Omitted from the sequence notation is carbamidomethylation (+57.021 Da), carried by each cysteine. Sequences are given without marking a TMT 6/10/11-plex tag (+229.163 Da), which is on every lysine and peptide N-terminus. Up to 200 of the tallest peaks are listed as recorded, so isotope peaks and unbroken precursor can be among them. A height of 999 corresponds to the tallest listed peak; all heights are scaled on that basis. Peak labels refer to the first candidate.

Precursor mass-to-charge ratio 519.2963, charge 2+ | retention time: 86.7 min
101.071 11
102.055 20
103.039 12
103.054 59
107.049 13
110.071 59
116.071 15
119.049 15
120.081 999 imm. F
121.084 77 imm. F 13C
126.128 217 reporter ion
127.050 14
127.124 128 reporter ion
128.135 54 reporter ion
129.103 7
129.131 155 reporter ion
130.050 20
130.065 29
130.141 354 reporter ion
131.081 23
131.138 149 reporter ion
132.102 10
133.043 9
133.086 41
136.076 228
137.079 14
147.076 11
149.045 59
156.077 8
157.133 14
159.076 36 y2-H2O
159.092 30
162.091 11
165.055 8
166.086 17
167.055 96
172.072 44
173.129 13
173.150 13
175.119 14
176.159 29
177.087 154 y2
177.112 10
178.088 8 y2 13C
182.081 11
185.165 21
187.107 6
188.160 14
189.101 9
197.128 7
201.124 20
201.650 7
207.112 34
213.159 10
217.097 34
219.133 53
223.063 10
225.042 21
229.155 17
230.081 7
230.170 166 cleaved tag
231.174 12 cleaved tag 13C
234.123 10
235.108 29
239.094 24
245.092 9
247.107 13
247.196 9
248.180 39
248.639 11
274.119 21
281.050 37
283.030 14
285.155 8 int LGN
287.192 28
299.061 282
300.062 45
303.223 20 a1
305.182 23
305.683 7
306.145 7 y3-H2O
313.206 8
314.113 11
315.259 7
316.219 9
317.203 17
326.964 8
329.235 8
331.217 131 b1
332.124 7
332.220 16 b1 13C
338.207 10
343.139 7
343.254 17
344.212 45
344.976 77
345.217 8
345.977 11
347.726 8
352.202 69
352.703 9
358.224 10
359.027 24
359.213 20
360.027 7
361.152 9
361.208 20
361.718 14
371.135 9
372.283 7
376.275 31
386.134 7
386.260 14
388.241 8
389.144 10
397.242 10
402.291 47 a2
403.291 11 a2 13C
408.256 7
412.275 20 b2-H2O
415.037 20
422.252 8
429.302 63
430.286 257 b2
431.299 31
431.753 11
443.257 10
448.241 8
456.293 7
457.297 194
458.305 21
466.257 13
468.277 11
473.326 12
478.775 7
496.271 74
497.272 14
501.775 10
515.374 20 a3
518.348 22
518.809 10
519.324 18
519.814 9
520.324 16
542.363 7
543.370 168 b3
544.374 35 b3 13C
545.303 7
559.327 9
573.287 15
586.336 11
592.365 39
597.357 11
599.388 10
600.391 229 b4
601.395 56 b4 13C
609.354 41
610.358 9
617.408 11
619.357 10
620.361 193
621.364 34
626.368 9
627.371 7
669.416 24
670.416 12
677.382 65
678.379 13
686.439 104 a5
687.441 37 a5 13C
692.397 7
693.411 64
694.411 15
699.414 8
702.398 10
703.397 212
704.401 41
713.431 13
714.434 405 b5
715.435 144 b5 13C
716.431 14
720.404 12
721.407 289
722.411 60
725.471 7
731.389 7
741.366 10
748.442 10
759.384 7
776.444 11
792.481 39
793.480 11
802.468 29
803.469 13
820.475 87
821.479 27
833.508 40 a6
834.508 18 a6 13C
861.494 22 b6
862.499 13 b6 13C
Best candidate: TVLGNFSA (prob. 98%)
Mods: only the fixed ones | Chemical formula: C44[13C]4H77N10[15N]O14 | Monoisotopic mass: 1036.5756 Da | Precursor error: +2.4 ppm | Cleavages seen: 6 of 7 | Protein's organism: Equus caballus | Observed mass: 1036.578 Da | Peptide ends: one end was not made by the enzyme | Residues whose order the peaks leave open: S7-A8

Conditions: Sample source (organism): Equus caballus. Experimental condition: material: saliva; mixed conditions: acute abdominal disease and healthy horses with pooled internal standard. Enzyme used for proteolysis: trypsin. The spectra were recorded on Q Exactive Plus.